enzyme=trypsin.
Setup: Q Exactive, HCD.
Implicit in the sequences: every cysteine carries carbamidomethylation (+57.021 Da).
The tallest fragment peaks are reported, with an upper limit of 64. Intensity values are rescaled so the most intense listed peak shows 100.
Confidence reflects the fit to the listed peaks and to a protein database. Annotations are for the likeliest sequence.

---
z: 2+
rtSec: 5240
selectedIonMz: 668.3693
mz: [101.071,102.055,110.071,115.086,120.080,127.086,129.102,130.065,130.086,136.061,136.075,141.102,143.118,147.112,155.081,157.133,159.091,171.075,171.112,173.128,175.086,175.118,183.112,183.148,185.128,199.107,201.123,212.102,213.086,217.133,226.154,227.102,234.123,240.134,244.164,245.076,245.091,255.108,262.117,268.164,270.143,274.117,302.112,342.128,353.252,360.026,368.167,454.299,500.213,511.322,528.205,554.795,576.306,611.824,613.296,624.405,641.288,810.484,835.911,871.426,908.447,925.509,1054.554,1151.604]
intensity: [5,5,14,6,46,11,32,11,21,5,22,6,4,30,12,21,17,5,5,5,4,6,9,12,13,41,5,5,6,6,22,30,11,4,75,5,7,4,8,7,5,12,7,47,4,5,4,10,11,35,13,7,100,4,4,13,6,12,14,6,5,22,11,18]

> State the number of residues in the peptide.
Its length is 12 residues.

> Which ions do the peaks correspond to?
mz,ion
147.112,y1 +K
244.164,y2 +P
454.299,y4 +PL
511.322,y5 +G
624.405,y6 +I
810.484,y7 +W
925.509,y8 +D
1054.554,y9 +E
1151.604,y10 +P
576.306,y10^2
611.824,y11^2 +A
185.128,b2 +IA
129.102,y1-18
130.086,y1-17
226.154,y2-18
157.133,a2
127.086,internal GP-28
143.118,internal IG-28
155.081,internal GP
171.112,internal IG
199.107,internal PE-28
227.102,internal PE
245.076,internal ED
268.164,internal IGP
274.117,internal DW-28
302.112,internal DW
342.128,internal PED
528.205,internal PEDW
641.288,internal PEDWI
102.055,Imm-E
159.091,Imm-W

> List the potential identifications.
IAPEDWIGPLPK, 99%

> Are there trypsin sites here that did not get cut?
None.

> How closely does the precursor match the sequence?
The expected m/z is 668.3690, making the error +0.5 ppm.

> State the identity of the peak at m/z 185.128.
m/z 185.128 is identified as b2, representing the first 2 residues (IA), charge 1+.

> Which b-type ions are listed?
b2.